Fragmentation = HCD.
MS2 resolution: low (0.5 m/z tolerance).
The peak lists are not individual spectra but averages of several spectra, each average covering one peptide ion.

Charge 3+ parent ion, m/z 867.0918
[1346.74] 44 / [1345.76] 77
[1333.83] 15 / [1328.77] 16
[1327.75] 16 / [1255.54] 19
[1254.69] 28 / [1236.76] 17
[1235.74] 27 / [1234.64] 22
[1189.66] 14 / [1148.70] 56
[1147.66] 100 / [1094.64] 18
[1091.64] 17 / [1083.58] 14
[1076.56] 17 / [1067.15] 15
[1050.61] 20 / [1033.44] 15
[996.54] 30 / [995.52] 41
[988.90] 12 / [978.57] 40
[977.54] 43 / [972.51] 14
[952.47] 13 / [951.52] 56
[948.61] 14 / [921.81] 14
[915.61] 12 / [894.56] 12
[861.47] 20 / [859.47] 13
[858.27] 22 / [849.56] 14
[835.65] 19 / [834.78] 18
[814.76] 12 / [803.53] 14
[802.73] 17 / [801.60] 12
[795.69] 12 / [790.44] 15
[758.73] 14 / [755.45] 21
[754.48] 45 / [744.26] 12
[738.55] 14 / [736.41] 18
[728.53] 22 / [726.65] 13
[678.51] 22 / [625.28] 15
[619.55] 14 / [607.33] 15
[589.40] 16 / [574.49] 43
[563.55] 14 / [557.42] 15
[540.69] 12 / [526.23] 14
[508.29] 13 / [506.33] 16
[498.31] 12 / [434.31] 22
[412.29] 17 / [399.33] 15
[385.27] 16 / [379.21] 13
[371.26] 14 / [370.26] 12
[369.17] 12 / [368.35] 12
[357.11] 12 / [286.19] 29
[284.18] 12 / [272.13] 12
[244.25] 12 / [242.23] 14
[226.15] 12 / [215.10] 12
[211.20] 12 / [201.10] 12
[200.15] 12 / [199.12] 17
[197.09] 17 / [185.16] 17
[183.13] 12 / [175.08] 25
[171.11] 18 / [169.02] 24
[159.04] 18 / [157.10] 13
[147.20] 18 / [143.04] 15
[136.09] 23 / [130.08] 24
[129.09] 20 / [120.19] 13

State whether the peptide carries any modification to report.
None.

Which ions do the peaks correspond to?
175.08 y1 +R
508.29 y4 +EGF
678.51 y6 +GI
894.56 y8 +SE
951.52 y9 +G
1050.61 y10 +V
1147.66 y11 +P
574.49 y11++
1345.76 y13 +PT
506.33 b5
607.33 b6 +T
754.48 b7 +F
434.31 b8++ +L
995.52 b9 +Q
498.31 b9++
1254.69 b11 +MQ
790.44 y7-NH3
589.40 b6-H2O
736.41 b7-H2O
977.54 b9-H2O
379.21 y3 or a4
861.47 precursor-H2O+++
120.19 imm F
755.45 b7 isotope
952.47 y9 isotope
996.54 b9 isotope
1148.70 y11 isotope
1255.54 b11 isotope
1346.74 y13 isotope

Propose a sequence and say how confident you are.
{"HDGPVTFLQMQPTPVGSEGIEGFR": "99%"}